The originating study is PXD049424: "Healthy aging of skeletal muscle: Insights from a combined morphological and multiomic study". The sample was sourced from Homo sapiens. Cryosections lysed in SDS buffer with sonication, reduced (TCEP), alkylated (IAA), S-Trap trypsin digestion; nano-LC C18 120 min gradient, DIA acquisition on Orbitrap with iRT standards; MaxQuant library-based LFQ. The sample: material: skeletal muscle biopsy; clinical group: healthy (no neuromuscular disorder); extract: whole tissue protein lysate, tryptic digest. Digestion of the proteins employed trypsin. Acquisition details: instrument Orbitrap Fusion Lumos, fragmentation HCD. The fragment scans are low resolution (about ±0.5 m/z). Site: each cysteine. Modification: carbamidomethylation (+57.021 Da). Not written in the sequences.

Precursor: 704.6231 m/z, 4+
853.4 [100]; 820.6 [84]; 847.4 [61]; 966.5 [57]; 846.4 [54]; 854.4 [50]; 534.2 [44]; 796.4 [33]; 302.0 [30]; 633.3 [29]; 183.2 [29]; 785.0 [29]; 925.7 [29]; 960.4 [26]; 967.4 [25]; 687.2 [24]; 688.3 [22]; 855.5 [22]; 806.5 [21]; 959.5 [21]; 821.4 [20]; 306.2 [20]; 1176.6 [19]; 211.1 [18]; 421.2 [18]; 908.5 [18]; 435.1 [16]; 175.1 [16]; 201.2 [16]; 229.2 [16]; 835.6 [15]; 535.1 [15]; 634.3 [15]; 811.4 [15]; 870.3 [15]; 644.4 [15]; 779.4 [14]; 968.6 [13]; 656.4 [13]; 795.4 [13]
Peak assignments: y1 +R 175.1; y2 +M 306.2; y3 +E 435.1; y4 +V 534.2; y5 +V 633.3; y6 +Y 796.4; y7 +G 853.4; y8 +I 966.5; y16^2+ 870.3; b7 795.4; b15^2+ 785.0; b18^2+ +API 925.7; y6-NH3 779.4; b4-H2O 421.2; b16-H2O^2+ or y15-H2O^2+ 811.4; y15^2+ or b16^2+ 820.6; y10 or b11 1176.6; y4 isotope 535.1; y5 isotope 634.3; y7 isotope 854.4; y8 isotope 967.4
Suggested sequence: HSITLGWGKPVYDGGAPIIGYVVEMR, 99%
Mods: none; Molecular formula: C130H199N33O35S; Error: +3.8 ppm; Explained intensity: 59%; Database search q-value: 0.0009; Species: Homo sapiens; Measured neutral mass: 2814.463 Da